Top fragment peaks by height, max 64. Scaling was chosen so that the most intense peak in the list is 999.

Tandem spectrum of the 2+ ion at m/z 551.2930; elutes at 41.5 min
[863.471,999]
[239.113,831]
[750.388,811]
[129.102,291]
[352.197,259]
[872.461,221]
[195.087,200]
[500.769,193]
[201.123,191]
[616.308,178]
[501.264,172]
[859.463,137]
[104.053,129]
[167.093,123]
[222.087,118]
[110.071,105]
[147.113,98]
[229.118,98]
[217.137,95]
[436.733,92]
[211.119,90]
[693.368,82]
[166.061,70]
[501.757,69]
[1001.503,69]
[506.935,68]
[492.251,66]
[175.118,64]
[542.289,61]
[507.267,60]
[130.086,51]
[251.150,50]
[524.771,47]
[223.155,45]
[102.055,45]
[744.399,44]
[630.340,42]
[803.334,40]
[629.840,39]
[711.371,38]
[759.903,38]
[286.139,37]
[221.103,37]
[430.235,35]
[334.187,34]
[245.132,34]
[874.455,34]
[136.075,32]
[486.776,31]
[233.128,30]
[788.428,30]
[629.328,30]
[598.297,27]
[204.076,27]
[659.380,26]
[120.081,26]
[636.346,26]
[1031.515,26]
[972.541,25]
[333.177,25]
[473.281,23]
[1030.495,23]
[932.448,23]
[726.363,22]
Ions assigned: 110.07 -> imm(H) | 136.08 -> imm(Y) | 175.12 -> y1 | 211.12 -> a2 | 221.10 -> b2-H2O | 223.16 -> internal HL-CO | 239.11 -> b2 | 251.15 -> internal HL | 334.19 -> b3-H2O | 352.20 -> b3 | 473.28 -> y4 | 492.25 -> y9-NH3 2+ | 500.77 -> y9 2+ | 542.29 -> prec-H2O 2+ | 636.35 -> y5 | 693.37 -> y6 | 750.39 -> y7 | 863.47 -> y8
Proposed sequence: THLGGYINAR [near certain]
Elemental formula: C48H76N16O14
Calculated monoisotopic mass: 1100.5727 Da
Matched intensity: 53%
Bond coverage: 7 of 9
Precursor neutral mass: 1100.571 Da

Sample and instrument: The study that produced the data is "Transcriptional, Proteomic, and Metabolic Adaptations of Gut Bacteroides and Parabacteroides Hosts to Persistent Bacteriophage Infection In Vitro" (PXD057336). The peptides result from digestion with trypsin. MS2 spectra: HCD, acquired on Orbitrap Exploris 480.